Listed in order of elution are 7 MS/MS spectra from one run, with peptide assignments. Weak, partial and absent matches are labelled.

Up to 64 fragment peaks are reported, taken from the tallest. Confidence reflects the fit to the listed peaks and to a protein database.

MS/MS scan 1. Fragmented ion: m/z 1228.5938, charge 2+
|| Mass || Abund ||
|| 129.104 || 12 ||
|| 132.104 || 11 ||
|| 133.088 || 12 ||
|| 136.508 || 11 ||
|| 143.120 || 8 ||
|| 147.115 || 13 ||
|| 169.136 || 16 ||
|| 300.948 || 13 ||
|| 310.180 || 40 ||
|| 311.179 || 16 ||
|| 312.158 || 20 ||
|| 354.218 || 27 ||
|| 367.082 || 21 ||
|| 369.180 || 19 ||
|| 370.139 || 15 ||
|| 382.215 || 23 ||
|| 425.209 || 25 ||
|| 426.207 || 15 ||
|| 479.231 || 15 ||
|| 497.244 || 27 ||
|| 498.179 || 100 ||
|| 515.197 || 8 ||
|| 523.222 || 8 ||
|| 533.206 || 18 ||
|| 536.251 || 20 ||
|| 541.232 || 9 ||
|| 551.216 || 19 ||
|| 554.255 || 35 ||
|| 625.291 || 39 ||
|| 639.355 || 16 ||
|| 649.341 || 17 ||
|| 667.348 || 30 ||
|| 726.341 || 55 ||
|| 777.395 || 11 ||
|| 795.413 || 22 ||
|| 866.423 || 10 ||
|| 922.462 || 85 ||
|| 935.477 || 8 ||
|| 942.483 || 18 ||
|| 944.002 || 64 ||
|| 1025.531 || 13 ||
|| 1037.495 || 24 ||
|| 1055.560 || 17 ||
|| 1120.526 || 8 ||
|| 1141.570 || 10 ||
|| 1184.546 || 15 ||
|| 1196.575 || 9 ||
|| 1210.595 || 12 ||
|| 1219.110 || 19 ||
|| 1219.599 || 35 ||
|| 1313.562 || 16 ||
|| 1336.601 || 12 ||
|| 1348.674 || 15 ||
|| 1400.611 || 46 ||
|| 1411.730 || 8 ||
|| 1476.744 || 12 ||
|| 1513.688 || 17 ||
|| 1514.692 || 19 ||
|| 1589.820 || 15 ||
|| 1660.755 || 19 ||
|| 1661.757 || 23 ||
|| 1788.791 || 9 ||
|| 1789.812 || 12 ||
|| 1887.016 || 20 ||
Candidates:
1. AGGPVEGLQ[Deamidated]FLSEMDPVTAEDYK isolated at M+2: 75%
2. AGGPVEGLQFLSEMDPVTAEDYK isolated at M+3: 10%
Identified fragments (top candidate): y_8 (922.462); y_6 (726.341); y_2 (310.180); y_5 (625.291); y_4 (554.255); a_5 (354.218); y_3 (425.209); y_9 (1037.495); b_5 (382.215); internal-DPV (312.158); b_15-H2O (1514.692); internal-GGPV (311.179); y_1 (147.115); y_1-H2O (129.104)

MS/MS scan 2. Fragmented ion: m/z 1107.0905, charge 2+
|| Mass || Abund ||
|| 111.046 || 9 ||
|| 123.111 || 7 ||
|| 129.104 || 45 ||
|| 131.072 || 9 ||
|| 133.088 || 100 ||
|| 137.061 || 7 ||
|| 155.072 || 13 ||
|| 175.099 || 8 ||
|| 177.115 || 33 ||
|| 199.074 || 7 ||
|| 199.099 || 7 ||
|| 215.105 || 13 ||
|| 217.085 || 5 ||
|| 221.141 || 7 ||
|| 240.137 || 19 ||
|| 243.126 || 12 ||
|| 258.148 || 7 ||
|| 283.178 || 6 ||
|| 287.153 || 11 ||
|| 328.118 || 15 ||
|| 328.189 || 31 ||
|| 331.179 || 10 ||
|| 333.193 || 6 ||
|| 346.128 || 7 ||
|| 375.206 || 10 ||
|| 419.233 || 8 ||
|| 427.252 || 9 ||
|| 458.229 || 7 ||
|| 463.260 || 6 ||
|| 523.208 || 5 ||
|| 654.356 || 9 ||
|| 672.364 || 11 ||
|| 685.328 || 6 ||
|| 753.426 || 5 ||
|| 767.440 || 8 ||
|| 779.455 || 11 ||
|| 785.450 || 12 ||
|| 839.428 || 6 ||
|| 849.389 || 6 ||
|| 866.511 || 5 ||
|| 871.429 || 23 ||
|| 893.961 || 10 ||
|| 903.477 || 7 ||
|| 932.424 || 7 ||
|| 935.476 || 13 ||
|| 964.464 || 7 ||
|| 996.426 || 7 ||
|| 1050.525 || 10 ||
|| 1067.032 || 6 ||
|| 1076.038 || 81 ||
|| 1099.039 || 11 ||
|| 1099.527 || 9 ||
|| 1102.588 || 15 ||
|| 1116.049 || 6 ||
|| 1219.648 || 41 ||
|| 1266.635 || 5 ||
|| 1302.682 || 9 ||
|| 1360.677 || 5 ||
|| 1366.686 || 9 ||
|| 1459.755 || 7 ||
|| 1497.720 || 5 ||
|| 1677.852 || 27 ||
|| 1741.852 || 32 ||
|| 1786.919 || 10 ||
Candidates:
1. DVIVPMVVEEPSVIAASSN[Deamidated]GAK: 55%
Identified fragments: y_1-H2O (129.104); b_3 (328.189); y_12 (1102.588); b_2 (215.105); y_18 (1786.919); y_18²⁺ (893.961); y_3-NH3 (258.148); y_15 (1459.755); y_14 (1360.677)

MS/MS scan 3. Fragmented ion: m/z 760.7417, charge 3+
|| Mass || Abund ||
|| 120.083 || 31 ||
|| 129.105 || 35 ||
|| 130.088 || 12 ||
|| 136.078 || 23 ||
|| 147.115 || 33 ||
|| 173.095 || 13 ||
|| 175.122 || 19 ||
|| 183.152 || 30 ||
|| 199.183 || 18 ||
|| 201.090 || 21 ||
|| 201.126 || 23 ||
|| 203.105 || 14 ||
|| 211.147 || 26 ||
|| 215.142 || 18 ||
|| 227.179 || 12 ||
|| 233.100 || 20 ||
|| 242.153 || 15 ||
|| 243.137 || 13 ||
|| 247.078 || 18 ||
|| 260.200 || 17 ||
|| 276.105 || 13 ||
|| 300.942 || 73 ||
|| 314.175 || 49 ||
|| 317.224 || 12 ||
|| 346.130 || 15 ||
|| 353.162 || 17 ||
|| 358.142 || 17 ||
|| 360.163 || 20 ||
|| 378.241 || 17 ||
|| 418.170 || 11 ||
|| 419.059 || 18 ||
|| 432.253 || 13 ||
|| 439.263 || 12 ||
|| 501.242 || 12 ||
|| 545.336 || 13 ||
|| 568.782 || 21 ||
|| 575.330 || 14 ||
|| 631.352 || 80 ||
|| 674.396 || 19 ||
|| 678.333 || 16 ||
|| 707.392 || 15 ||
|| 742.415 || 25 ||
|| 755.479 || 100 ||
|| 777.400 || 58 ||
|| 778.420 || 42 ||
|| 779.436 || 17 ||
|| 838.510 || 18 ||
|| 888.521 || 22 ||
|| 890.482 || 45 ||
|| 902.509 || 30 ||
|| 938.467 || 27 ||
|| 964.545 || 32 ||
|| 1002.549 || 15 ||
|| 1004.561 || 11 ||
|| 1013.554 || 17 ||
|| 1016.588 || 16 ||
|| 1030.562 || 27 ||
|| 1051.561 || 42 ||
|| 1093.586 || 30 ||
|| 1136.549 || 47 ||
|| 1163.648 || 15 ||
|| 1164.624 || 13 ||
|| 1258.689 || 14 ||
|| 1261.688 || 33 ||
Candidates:
1. SQHPDLVIMDIQM[Oxidation]PLLDGLK isolated at M+1: 99%
Chemical formula: C100H167N25O31S2
Matched intensity: 37%
Bond coverage: 14 of 19
Identified fragments: y_7 (755.479); b_7 (777.400); b_10 (1136.549); b_8 (890.482); y_1-H2O (129.105); y_1 (147.115); y_8 (902.509); y_9 (1030.562); b_10²⁺ (568.782); internal-IMD (360.163); y_8-CH4SO (838.510); y_9-NH3 (1013.554); y_2 (260.200); y_7²⁺ (378.241); b_3 (353.162); b_6 (678.333); y_11 (1258.689); y_5 (545.336); y_4 (432.253); y_3 (317.224); y_1-NH3 (130.088); internal-PLLD (439.263)

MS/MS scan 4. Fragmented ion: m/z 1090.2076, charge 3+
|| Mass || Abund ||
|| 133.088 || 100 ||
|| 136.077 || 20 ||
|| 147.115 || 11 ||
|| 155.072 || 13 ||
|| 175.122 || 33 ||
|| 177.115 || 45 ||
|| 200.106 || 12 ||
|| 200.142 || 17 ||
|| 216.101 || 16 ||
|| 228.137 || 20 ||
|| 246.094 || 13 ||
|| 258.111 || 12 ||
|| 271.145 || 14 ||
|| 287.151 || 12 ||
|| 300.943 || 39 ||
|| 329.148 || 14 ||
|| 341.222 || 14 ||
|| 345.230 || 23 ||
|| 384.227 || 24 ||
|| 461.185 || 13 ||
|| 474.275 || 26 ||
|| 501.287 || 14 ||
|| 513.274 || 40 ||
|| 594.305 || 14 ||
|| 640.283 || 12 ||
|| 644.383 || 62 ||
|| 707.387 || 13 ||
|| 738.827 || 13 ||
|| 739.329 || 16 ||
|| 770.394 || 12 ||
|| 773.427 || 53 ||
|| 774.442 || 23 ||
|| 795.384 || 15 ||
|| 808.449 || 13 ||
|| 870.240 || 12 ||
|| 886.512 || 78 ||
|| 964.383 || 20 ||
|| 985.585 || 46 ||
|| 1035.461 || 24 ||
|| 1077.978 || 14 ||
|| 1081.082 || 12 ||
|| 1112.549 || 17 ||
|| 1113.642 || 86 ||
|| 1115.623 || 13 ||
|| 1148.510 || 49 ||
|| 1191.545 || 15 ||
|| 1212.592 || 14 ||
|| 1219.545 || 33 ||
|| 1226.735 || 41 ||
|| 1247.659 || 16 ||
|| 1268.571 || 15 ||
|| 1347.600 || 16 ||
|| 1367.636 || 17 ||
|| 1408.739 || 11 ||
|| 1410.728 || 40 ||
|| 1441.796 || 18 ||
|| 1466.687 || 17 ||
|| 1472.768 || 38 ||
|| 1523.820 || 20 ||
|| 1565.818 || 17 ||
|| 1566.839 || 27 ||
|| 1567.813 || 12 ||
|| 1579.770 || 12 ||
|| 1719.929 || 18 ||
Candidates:
1. SEETRDMDALAQEYDASQIQVLEGLEAVR isolated at M+2: 85%
2. SEETRDMDALAQEYDASQ[Deamidated]IQVLEGLEAVR isolated at M+1: 10%
Chemical formula: C136H220N38O53S
Matched intensity: 46%
Bond coverage: 15 of 28
Identified fragments (top candidate): y_10 (1113.642); y_8 (886.512); y_6 (644.383); y_7 (773.427); b_10 (1148.510); y_9 (985.585); y_11 (1226.735); y_25²⁺ (1410.728); b_11 (1219.545); y_1 (175.122); y_4 (474.275); internal-ALAQ (384.227); y_3 (345.230); imm(Y) (136.077); b_8 (964.383); b_12 (1347.600); b_13²⁺ M+1 (739.329); a_11 (1191.545); internal-IQV (341.222); internal-AQE (329.148); b_13²⁺ (738.827)

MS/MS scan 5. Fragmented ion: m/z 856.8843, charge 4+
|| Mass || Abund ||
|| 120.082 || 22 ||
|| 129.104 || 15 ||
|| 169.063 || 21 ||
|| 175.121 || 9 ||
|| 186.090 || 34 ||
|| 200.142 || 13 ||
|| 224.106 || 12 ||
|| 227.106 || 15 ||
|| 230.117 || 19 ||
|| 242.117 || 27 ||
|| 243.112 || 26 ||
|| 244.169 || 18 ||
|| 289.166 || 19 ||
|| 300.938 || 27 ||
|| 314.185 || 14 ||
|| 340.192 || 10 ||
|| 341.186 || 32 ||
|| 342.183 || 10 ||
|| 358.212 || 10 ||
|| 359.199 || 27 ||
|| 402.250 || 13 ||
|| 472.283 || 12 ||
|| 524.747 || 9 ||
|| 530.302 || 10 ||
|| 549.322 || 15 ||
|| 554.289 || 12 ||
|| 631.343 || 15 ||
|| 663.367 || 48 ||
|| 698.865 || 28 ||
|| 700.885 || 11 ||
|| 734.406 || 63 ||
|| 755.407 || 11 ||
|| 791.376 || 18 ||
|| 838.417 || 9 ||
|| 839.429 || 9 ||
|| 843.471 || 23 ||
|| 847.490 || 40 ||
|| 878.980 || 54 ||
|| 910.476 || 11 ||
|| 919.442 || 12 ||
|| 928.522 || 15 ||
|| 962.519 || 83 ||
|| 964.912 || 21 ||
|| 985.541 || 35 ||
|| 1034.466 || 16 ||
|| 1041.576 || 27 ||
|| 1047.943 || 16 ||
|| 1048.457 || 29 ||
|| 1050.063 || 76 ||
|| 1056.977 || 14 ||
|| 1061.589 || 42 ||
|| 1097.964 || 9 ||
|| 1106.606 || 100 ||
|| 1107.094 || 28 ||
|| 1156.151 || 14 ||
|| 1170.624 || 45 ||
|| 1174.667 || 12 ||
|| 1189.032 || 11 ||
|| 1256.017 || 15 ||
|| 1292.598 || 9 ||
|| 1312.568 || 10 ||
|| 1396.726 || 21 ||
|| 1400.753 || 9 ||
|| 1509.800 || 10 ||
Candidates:
1. GQGVTQETLDTTVDNMAELAFMDQC[Carbamidomethyl]TTANPK and a calcium ion in place of two protons (+37.947 Da), position not fixed by the fragments: 40%
Identified fragments: b_2 (186.090); y_3-NH3 (341.186); b_3 (243.112); imm(F) (120.082); b_2-NH3 (169.063); y_2 (244.169); y_7 (791.376); y_9 (1034.466); y_18²⁺ (1047.943); y_6 (631.343); y_22²⁺ (1256.017); y_1-H2O (129.104); a_4 (314.185); y_8 (919.442); b_4 (342.183); y_5 (530.302); y_11 (1312.568); y_3 (358.212)

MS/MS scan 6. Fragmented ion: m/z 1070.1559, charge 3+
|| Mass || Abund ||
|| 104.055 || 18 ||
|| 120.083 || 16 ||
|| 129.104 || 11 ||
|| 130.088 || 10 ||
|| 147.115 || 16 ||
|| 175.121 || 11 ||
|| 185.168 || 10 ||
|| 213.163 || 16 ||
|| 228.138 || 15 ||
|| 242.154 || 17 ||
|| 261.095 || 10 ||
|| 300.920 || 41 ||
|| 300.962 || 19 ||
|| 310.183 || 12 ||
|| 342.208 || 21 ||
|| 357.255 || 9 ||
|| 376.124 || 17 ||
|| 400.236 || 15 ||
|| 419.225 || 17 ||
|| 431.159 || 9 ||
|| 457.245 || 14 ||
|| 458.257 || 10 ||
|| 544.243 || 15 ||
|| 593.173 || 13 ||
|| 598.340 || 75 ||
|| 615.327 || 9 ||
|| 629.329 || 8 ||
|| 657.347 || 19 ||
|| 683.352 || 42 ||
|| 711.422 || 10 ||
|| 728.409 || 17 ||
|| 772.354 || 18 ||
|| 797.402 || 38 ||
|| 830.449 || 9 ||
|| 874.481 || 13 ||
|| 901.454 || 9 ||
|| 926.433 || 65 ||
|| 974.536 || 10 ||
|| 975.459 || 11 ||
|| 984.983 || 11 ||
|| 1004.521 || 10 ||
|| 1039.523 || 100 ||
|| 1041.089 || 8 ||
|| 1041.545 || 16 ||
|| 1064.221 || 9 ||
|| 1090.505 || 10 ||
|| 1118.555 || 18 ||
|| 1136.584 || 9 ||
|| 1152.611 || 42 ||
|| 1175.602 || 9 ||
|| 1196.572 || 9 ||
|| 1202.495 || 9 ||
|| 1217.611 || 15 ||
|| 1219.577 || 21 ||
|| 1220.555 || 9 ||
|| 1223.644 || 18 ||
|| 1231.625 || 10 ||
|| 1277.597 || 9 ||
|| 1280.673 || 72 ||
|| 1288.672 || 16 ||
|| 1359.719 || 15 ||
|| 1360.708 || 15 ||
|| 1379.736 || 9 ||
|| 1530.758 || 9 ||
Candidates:
1. INSNDLDGNFEGC[Carbamidomethyl]M[Oxidation]EDVGAIIENPEFYK isolated at M+2: 90%
Chemical formula: C137H204N34O51S2
Matched intensity: 48%
Bond coverage: 15 of 27
Identified fragments: y_8 (1039.523); y_11 (1280.673); y_7 (926.433); y_9 (1152.611); y_5 (683.352); y_6 (797.402); y_10 (1223.644); b_7 (772.354); imm(M) (104.055); internal-GAI (242.154); y_1 (147.115); imm(F) (120.083); b_5 (544.243); b_2 (228.138); y_3 (457.245); y_2 (310.183); y_1-H2O (129.104); y_1-NH3 (130.088); b_10 (1090.505); b_11-NH3 (1202.495); y_12 (1379.736); internal-NSND (431.159)

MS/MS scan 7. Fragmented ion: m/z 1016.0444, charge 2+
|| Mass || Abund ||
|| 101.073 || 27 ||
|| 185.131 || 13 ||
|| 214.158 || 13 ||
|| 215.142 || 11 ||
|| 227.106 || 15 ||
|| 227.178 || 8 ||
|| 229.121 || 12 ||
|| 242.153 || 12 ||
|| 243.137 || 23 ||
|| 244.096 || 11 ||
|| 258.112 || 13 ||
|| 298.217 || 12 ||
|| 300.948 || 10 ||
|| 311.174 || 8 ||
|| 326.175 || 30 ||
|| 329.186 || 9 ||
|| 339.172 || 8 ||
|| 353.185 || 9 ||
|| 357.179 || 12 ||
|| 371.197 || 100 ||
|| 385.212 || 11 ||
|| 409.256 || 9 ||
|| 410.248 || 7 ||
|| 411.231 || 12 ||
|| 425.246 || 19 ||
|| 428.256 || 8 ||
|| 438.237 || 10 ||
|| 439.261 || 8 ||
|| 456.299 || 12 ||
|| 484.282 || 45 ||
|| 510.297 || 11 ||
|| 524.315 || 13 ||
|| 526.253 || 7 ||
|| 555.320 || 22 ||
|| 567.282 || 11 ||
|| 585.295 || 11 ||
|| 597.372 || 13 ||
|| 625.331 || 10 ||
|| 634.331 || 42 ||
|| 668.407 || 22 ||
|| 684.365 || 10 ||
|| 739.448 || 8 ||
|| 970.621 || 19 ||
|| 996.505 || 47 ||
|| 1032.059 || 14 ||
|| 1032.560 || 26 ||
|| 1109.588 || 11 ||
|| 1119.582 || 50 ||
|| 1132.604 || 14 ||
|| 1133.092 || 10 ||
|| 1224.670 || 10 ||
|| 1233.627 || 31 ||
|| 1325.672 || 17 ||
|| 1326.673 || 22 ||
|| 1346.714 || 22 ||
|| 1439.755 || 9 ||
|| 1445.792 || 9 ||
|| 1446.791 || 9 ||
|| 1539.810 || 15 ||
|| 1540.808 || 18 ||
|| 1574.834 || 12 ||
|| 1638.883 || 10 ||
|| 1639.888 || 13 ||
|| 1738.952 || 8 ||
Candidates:
1. EGGLVEVLNPSELFLEER isolated at M+1: 90%
Chemical formula: C90H144N22O31
Matched intensity: 20%
Bond coverage: 7 of 17
Identified fragments: y_9 (1119.582); y_10 (1233.627); y_11 (1346.714); b_4 (357.179); y_13 (1574.834); b_6 (585.295); b_6-H2O (567.282); b_3 (244.096); b_7 (684.365); b_5-H2O (438.237); y_12 M+1 (1446.791); a_4 (329.186); y_12 (1445.792); b_4-H2O (339.172)

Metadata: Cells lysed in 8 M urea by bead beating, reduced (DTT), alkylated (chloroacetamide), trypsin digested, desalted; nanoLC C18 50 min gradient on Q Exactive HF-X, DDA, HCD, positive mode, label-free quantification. The sample: material: bacterial cells; medium: meat simulation medium; time: exponential growth phase. Digestion was done with trypsin. Instrument = Q Exactive HF-X; fragmentation = HCD.